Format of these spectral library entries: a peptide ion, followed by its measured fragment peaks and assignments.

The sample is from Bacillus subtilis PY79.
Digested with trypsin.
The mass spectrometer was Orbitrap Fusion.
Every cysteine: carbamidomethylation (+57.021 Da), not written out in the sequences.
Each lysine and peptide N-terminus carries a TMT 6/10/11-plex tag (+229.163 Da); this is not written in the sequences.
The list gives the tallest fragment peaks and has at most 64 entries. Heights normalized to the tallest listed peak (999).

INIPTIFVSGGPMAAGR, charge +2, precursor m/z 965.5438
110.072 56
120.081 33 imm F
136.077 60
155.082 25
175.120 44 y1
176.160 27
178.238 17
181.099 16
188.160 48
199.108 19
220.187 26
230.171 433 tag ion
245.130 17
247.179 34
248.182 690
257.426 17
259.269 999
264.177 43
294.184 18
303.226 23
315.261 143 a1
317.176 20
331.218 33
343.256 144 b1
353.621 17
376.276 31
416.310 18
429.305 69 a2
430.177 21
431.503 20
434.886 17
445.304 25
450.203 21
457.300 465 b2
459.263 31 internal PTIF
496.418 21
501.216 20
542.390 175 a3
558.390 23
570.385 123 b3
602.313 26 y6
637.579 21
659.336 25 y7
688.430 53
709.641 26
716.358 32 y8
746.718 21
768.488 30 b5
803.386 42 y9
853.582 31 a6
881.571 45 b6
902.460 37 y10
924.574 44
1049.527 66 y11
1162.622 41 y12
1263.665 28 y13
1342.703 26 y14-H2O
1360.718 454 y14
1419.153 33
1473.806 38 y15
1587.853 70 y16
1771.949 56
1930.099 135 p
1937.417 37
Certainty: 0.99

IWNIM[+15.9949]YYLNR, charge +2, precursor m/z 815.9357
110.071 36
120.081 19
136.076 89 imm Y
169.134 14
175.119 68 y1
176.160 39
188.160 38
230.171 410 tag ion
248.181 523
259.269 999
272.136 35 y2-NH3
301.130 27
311.173 15
315.260 176 a1
317.177 37
317.259 14
343.173 50
343.255 145 b1
376.277 61
385.222 17 y3-NH3
395.782 15
396.284 22
433.299 16
457.253 22
501.340 16 a2
506.237 36
514.321 38
529.336 48 b2
559.332 17
565.310 20 y4
615.379 20 a3
643.380 139 b3
701.441 27
723.460 22
728.379 30 y5
728.468 63 a4
740.453 22
751.146 16
751.813 20
752.489 20
752.926 14
756.462 93 b4
769.462 21
775.432 18
787.465 14
797.454 26
811.413 40 y6-CH4SO
836.550 17
839.501 68 b5-CH4SO
903.506 31 b5
924.495 23 y7-CH4SO
948.557 24
1002.563 45 b6-CH4SO
1038.543 39 y8-CH4SO
1165.637 20 b7-CH4SO
1224.620 185 y9-CH4SO
1302.793 16
1337.702 22
1391.722 28
1407.763 41
1408.738 230
1520.839 44
1566.869 225
2094.274 40
Certainty: 0.99

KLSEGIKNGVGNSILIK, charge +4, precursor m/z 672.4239
176.160 18
199.181 20
230.171 124 tag ion
248.182 36
259.269 465
280.221 19
315.265 14
376.277 238 y1
437.288 14
489.361 233 y2
519.998 24
520.667 25
587.430 44 b1
602.446 265 y3
643.404 16
700.514 21 b2
715.531 40 y4
787.547 25 b3
802.562 63 y5
843.859 23
888.594 20 a4
916.592 68 b4
929.566 18
972.576 14
973.612 28 b5
1029.632 28
1058.695 42 a6
1086.696 48 b6
1129.708 89 y9
1186.222 14
1186.745 28
1242.727 14
1244.731 45
1286.829 45
1400.845 159
1415.958 21 a7
1443.954 123 b7
1461.964 105
1486.995 47
1558.980 999
1615.996 110
1687.076 63
1715.069 84
1729.002 60
1772.091 141
1789.112 18
1798.023 14
1816.049 34
1858.140 56
1886.129 455
1901.135 28
1929.136 24
1945.183 263
1955.150 287 b13-NH3
1973.162 430
2041.213 17
2041.239 64
2058.258 67
2068.239 61 b14-NH3
2086.246 114
2199.327 73
2512.538 53
2530.563 271
2670.661 71
Certainty: 0.90